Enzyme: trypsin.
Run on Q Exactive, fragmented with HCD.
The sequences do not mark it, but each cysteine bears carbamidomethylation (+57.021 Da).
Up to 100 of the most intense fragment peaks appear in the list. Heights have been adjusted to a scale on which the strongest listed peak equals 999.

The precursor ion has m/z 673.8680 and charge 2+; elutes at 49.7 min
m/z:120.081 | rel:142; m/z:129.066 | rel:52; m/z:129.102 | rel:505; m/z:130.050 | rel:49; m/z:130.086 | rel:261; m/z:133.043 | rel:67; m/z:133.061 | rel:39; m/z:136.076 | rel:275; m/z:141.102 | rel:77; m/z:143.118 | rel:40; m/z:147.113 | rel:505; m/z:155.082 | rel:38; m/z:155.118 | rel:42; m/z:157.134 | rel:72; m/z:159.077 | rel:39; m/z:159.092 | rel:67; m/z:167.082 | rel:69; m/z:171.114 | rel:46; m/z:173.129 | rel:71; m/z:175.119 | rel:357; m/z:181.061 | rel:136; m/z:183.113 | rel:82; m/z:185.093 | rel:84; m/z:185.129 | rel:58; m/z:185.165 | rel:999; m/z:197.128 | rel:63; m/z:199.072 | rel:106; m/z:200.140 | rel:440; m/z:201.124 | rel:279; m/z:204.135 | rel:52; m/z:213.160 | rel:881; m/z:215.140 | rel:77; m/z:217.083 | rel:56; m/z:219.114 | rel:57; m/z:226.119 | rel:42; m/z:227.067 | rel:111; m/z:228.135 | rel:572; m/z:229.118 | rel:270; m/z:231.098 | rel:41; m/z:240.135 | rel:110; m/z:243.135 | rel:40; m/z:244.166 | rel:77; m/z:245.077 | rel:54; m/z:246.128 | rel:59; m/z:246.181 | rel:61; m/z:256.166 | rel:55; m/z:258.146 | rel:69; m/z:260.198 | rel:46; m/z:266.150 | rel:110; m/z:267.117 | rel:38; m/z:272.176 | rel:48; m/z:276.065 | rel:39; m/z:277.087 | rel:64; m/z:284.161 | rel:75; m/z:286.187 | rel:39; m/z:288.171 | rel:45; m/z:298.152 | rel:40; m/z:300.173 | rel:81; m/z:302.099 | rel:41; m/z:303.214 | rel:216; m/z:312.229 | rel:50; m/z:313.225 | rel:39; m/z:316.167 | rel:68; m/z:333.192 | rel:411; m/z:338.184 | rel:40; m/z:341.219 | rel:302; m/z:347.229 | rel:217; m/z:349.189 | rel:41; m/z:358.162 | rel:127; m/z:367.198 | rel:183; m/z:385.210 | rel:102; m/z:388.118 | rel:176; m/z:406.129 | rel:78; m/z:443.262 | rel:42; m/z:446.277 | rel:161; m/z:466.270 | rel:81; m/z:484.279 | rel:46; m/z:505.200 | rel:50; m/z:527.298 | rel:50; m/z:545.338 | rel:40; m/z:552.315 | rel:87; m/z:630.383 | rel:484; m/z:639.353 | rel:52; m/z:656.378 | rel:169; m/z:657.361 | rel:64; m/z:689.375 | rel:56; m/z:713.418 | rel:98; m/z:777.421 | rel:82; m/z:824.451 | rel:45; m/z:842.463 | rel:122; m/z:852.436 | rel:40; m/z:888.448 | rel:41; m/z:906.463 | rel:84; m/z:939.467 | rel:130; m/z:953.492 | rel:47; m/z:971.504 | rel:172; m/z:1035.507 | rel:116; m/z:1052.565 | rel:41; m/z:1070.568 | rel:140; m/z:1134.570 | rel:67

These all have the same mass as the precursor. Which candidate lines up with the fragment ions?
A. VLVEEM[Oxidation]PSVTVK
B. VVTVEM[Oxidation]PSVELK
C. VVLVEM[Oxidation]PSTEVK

Option: A; peptide: VLVEEM[Oxidation]PSVTVK.

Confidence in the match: high, 99%
Annotation: {"129.102": "y1-H2O", "130.086": "y1-NH3", "147.113": "y1", "185.165": "a2", "213.160": "b2", "246.181": "y2", "266.150": "int PSV-H2O", "284.161": "int PSV", "312.229": "b3", "347.229": "y3", "358.162": "int VEE", "385.210": "int PSVT", "388.118": "int EEM[Oxidation]-H2O", "406.129": "int EEM[Oxidation]", "484.279": "int PSVTV", "505.200": "int VEEM[Oxidation]", "630.383": "y6", "713.418": "y7-CH4SO", "777.421": "y7", "842.463": "y8-CH4SO", "888.448": "y8-H2O", "906.463": "y8", "971.504": "y9-CH4SO", "1035.507": "y9", "1070.568": "y10-CH4SO", "1134.570": "y10"}